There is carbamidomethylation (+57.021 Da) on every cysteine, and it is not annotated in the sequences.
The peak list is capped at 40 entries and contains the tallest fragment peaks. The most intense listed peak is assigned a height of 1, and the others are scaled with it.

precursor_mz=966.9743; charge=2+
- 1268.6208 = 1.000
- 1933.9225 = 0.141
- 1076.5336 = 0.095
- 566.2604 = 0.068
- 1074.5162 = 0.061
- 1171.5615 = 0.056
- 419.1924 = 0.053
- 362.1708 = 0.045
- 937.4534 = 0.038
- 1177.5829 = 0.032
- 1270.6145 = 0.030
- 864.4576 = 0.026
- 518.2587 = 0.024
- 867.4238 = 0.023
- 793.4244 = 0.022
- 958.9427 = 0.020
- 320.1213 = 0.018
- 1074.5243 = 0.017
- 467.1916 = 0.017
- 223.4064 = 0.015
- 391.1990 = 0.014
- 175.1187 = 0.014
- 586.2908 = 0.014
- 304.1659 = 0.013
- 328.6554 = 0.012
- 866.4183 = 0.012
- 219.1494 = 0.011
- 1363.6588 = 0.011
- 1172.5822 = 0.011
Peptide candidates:
  VFDFGVPPHAGFGMGLER - 98%
Modified residues: none
Monoisotopic mass: 1931.9352 Da
Precursor error: -0.6 ppm
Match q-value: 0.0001
Observed mass: 1931.934 Da
Annotated peaks:
| m/z | ion |
|---|---|
| 1268.6208 | y12 |
| 566.2604 | b5 |
| 1074.5162 | y10 |
| 1171.5615 | y11 |
| 419.1924 | internal-DFGV |
| 362.1708 | b3 |
| 937.4534 | y9 |
| 320.1213 | internal-DFG |
| 467.1916 | internal-FDFG |
| 175.1187 | y1 |
| 586.2908 | y11^2 |
| 304.1659 | internal-FGV |
| 866.4183 | y8 |
| 219.1494 | a2 |

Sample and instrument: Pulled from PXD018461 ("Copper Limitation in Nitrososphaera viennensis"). The biological source of the sample is Nitrososphaera viennensis EN76. Conditions of this sample: strain: EN76; material: cells; treatment: copper limitation (TETA chelator); time: 13 days; extract: TRIzol protein extract. Proteins were subjected to digestion with trypsin. The measurements were made on Q Exactive Plus. Processing: isotope clusters collapsed and converted to charge 1; other peaks left as measured.